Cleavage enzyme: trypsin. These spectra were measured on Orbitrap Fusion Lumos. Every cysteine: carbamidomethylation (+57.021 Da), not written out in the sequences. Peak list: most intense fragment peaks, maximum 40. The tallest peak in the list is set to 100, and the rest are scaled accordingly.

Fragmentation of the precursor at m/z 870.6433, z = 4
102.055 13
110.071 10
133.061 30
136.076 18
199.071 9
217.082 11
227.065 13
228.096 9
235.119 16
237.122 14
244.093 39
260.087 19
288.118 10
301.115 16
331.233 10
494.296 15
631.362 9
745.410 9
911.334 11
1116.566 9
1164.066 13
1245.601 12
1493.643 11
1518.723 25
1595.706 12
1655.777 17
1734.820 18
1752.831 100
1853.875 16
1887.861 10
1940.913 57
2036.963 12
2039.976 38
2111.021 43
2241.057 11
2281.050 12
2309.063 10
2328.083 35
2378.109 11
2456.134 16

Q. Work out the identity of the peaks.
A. 331.233 (y3) | 494.296 (y4) | 631.362 (y5) | 1116.566 (y9) | 1245.601 (y10) | 1518.723 (y12) | 1655.777 (y13) | 1752.831 (y14) | 1853.875 (y15) | 1940.913 (y16) | 2039.976 (y17) | 2111.021 (y18) | 2456.134 (y21) | 244.093 (b2) | 301.115 (b3) | 911.334 (b9) | 1493.643 (b27++) | 1734.820 (y14-H2O) | 2309.063 (y20-H2O) | 227.065 (b2-NH3) | 199.071 (int(ES-H2O)) | 217.082 (int(ES)) | 235.119 (int(PH)) | 260.087 (int(SGD)) | 288.118 (int(SEA)) | 102.055 (E immonium) | 110.071 (H immonium) | 136.076 (Y immonium)

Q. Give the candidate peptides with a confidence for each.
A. DQGSTYSGDLESEAVSTPHSWEEELNHYALK
Certainty: almost certain

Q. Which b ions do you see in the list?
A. b2, b3, b9 and b27.

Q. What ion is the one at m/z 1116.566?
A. Peak at m/z 1116.566, assigned y9: the last 9 residues (EELNHYALK), charge 1+.

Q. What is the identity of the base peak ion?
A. The identity of the m/z 1752.831 peak is y14: the last 14 residues (PHSWEEELNHYALK), charge 1+.

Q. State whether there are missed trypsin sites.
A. The peptide contains none.